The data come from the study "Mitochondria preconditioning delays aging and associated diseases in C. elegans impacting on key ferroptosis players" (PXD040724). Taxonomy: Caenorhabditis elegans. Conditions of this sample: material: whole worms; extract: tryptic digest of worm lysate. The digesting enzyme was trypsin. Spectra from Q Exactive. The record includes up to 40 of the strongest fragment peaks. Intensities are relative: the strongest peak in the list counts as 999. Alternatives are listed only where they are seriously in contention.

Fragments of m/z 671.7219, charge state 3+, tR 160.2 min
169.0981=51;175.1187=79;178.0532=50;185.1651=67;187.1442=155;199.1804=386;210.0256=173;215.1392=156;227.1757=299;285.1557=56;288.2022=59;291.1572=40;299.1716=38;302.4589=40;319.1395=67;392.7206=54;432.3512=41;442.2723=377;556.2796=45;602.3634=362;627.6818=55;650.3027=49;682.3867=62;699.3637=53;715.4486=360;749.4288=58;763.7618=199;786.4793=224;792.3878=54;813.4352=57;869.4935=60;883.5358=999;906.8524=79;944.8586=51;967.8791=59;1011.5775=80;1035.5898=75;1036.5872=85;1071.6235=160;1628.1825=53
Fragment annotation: y1 +R = 175.12, y2 +I = 288.20, y5 +SNL = 602.36, y6 +L = 715.45, y7 +A = 786.48, y8 +P = 883.54, y8(2+) = 442.27, y10 +ST = 1071.62, b2 +LI = 227.18, b7 = 682.39, b10-H2O = 1011.58, a2 = 199.18, internal PA = 169.10, internal VGQ = 285.16, internal NGF = 319.14
Interpretation: LIVGQNGFLSTPALSNLIR - secure
PTMs: none | Theoretical neutral mass: 2012.1419 Da | Matched intensity: 66% | Cleavages seen: 9 of 18